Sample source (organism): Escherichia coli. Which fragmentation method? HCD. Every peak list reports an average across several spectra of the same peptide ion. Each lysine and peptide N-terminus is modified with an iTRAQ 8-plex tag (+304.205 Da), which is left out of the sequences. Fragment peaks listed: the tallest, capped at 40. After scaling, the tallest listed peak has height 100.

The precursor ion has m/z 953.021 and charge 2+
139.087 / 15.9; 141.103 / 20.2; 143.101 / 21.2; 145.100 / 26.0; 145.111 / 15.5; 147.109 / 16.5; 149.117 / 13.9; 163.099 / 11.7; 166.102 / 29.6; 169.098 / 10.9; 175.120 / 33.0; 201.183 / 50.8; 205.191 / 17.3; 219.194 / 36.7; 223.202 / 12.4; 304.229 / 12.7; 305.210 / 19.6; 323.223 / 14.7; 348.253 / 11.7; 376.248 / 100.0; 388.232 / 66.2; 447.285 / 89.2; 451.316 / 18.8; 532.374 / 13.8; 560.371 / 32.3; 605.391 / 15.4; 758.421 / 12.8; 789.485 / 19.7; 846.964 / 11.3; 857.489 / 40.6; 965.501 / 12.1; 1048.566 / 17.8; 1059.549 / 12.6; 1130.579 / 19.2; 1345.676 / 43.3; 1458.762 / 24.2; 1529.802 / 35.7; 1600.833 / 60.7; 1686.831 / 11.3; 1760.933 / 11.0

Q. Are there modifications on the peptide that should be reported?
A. No, none to report.

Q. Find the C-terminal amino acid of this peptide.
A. Arginine, i.e. R.

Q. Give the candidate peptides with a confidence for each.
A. AAISQASDVAALDNVR (near certain)

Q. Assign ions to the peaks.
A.
| m/z | ion |
|---|---|
| 376.248 | b1 |
| 447.285 | b2 |
| 388.232 | y3 |
| 1345.676 | y13 |
| 857.489 | y8 |
| 1529.802 | y15 |
| 175.120 | y1 |
| 560.371 | b3 |
| 1458.762 | y14 |
| 305.210 | intact tag |
| 1130.579 | y11 |
| 1048.566 | b8 |
| 532.374 | a3 |
| 758.421 | y7 |
| 1059.549 | y10 |
| 348.253 | a1 |

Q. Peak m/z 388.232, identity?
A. The ion y3 accounts for m/z 388.232: the last 3 residues (NVR), charge 1+.

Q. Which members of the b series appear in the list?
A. b1, b2, b3 and b8.

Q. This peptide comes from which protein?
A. Phenylalanine--tRNA ligase alpha subunit (pheS, P08312), residues 13 to 28.